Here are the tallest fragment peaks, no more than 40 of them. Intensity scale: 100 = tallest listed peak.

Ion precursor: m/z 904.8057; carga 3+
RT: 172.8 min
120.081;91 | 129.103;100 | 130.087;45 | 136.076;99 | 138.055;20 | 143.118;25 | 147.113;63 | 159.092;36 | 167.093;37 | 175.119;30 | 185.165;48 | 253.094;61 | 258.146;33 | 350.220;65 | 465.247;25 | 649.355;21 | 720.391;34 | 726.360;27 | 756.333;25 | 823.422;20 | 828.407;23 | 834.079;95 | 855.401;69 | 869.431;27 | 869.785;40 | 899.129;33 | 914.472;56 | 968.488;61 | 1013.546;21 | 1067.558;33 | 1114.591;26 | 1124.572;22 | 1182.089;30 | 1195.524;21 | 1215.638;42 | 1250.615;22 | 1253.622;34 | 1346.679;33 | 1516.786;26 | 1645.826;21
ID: VIHDNFEIVEGLMTTVH[Carbamidomethyl]ATTATQK
Conf.: 90%
Formula: C118H190N32O39S
Precursor error: +13.4 ppm
Cleavages seen: 17 of 23
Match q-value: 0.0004
Observed mass: 2711.395 Da
Assigned peaks: 147.113: y1 +K, 649.355: y6, 720.391: y7 +A, 914.472: y8 +H[Carbamidomethyl], 1013.546: y9 +V, 1114.591: y10 +T, 1215.638: y11 +T, 1346.679: y12 +M, 1516.786: y14 +GL, 1645.826: y15 +E, 823.422: y15^2+, 1124.572: y20^2+, 1182.089: y21^2+ +D, 1250.615: y22^2+ +H, 834.079: y22^3+, 350.220: b3 +VIH, 465.247: b4 +D, 726.360: b6 +NF, 855.401: b7 +E, 968.488: b8 +I, 1067.558: b9 +V, 1253.622: b11 +EG, 129.103: y1-18, 130.087: y1-17, 258.146: y2-17, 185.165: a2, 899.129: precursor-17^3+, 253.094: int HD, 120.081: immonium F

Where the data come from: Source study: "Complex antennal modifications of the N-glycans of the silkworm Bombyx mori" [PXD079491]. Sample from Bombyx mori. Sample conditions: extract: HILIC glycopeptide enrichment, trypsin in-solution digest. The proteins were cleaved with trypsin. Tandem mass spectra were obtained on Q Exactive HF by means of HCD fragmentation.